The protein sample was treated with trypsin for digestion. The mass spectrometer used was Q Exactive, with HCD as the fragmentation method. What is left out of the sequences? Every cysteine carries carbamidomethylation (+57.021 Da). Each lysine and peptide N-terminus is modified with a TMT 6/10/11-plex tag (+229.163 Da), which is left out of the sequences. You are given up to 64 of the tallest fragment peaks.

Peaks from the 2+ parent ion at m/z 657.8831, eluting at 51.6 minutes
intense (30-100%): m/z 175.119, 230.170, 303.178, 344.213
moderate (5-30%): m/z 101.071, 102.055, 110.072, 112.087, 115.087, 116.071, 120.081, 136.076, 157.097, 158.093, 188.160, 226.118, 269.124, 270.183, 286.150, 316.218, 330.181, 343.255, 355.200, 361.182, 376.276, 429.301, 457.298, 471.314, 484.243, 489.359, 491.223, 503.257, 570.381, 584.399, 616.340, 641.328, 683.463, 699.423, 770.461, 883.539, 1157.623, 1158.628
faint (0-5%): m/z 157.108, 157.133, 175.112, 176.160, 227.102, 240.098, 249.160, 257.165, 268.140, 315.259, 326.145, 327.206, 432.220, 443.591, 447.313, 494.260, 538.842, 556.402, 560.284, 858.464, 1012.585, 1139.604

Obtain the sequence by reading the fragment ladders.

Neutral mass 1313.752 Da (precursor m/z 657.8831, 2+).

y ladder from the C-terminus, baseline water + proton = 19.018:
y1 175.119: +156.101 = R
y2 303.178: +128.059 = Q
y3 432.220: +129.042 = E
y5 616.340: +184.120 = a mass that would fit A + L/I
y7 858.464: +242.124 = a mass that would fit E + L/I
MH+ exceeds the last y ion by 456.29, corresponding to a mass that would fit A + R, or L/I + N, or Q + V, after taking off the terminal +229.16

From a start of one proton (1.007), the b ions read from the N-terminal end:
b1 344.213: +343.206 = N with the terminal +229.16
b2 457.298: +113.085 = L/I
b3 570.381: +113.083 = L/I
b4 699.423: +129.042 = E
b5 770.461: +71.038 = A
b6 883.539: +113.078 = L/I
b7 1012.585: +129.046 = E
Last b -> MH+ - H2O (whole peptide): 284.16 = a mass that would fit Q + R

The peptide comes out as NLLEALEQR, calculated mass 1313.751 Da. The steps do not tell L from I, so the letters chosen there are not shown by the ladders.

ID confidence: 0.99
Identified fragments: cleaved tag at 230.170, y_1 at 175.119, y_2 at 303.178, b_1 at 344.213, b_5 at 770.461, b_2 at 457.298, b_4 at 699.423, y_1-NH3 at 158.093, y_5 at 616.340, b_3 at 570.381, y_2-NH3 at 286.150, a_2 at 429.301, imm E at 102.055, imm R-NH3 at 112.087, b_6 at 883.539, a_1 at 316.218, imm Q at 101.071, b_7 at 1012.585, y_1-H2O at 157.108, y_3 at 432.220, y_7 at 858.464